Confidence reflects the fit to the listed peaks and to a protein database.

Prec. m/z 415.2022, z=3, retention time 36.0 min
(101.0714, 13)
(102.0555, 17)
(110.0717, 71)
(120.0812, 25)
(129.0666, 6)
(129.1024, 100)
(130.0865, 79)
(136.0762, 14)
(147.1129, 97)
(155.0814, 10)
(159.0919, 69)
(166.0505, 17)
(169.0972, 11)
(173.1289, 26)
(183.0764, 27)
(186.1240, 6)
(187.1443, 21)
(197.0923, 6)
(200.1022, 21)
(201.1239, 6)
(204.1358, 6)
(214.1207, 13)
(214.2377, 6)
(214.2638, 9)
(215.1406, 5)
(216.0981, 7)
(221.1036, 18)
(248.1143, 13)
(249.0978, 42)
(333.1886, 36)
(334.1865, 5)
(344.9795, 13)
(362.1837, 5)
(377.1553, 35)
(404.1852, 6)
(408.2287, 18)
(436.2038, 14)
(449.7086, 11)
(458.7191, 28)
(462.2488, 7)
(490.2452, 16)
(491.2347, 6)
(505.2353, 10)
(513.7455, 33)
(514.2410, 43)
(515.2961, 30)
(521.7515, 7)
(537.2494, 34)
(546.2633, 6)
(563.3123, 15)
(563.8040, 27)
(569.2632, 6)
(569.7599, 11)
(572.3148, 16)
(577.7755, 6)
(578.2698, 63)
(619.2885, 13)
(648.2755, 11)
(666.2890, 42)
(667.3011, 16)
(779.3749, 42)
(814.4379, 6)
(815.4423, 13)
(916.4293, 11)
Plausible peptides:
1) AQQHIETCWK [confident, 99%]
PTMs: none; Formula: C54H82N16O16S; Monoisotopic mass: 1242.5815 Da; Cleavages seen: 8 of 9; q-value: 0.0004; Protein match: Formin-binding protein 1 (Fnbp1, Q80TY0); Species: Mus musculus; Order taken from the database: A1-Q2
Annotation:
| m/z | ion |
|---|---|
| 129.1024 | y1-H2O |
| 147.1129 | y1 |
| 130.0865 | y1-NH3 |
| 110.0717 | immonium H |
| 159.0919 | immonium W |
| 578.2698 | y9-NH3²⁺ |
| 514.2410 | y8-NH3²⁺ |
| 779.3749 | y6 |
| 666.2890 | y5 |
| 333.1886 | y2 |
| 537.2494 | y4 |
| 513.7455 | y8-H2O²⁺ |
| 458.7191 | y7²⁺ |
| 183.0764 | b2-NH3 |
| 200.1022 | b2 |
| 102.0555 | immonium E |
| 436.2038 | y3 |
| 101.0714 | immonium Q |
| 449.7086 | y7-H2O²⁺ |
| 648.2755 | y5-H2O |
| 916.4293 | y7 |
| 577.7755 | y9-H2O²⁺ |

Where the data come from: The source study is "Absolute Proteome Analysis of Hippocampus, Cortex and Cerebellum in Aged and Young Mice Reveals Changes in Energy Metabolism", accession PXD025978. Origin (species): Mus musculus. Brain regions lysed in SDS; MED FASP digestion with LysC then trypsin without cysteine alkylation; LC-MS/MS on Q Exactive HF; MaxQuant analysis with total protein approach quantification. Experimental condition: strain: C57BL/10J; extract: SDS lysate, MED FASP LysC and trypsin digest. enzyme=trypsin. The spectra come from Q Exactive HF, and fragmentation was by HCD.